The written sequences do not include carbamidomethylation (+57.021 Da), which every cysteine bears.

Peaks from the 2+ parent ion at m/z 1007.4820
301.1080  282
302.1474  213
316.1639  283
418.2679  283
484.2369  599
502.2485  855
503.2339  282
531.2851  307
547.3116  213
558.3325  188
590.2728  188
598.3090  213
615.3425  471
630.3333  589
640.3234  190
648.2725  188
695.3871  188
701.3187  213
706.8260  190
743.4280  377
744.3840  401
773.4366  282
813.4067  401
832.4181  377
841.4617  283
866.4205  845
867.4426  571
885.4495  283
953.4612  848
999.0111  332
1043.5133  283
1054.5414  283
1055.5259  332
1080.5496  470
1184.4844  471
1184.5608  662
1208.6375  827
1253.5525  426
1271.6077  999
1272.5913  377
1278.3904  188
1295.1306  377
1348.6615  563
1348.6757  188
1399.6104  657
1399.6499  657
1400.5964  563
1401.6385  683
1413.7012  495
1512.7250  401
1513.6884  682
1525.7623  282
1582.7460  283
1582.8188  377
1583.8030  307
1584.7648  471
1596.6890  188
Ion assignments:
y4 418.2679
y5 547.3116
y8 866.4205
y9 953.4612
y13 1399.6104
y14 1512.7250
b5 502.2485
b6 615.3425
b7 744.3840
b15 1596.6890
y12-NH3 1253.5525
b5-H2O 484.2369
b8-H2O 813.4067
ID: SLTEAIESETSGDFESALK
Probability correct: 0.90
Mods: none
Bond coverage: 7 of 18
Source protein: Annexin (D915_000997, A0A4E0S3V8)
Measured neutral mass: 2012.949 Da
Residues the ladder does not order: S1-A5, S8-T10, G12-F14, S16-K19

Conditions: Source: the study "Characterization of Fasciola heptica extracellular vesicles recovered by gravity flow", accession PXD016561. Sample: Fasciola hepatica. Conditions of this sample: material: extracellular vesicles from excretory-secretory products; time: adult stage, 5 h culture; extract: gravity flow dialysis isolation. Cleavage enzyme: trypsin.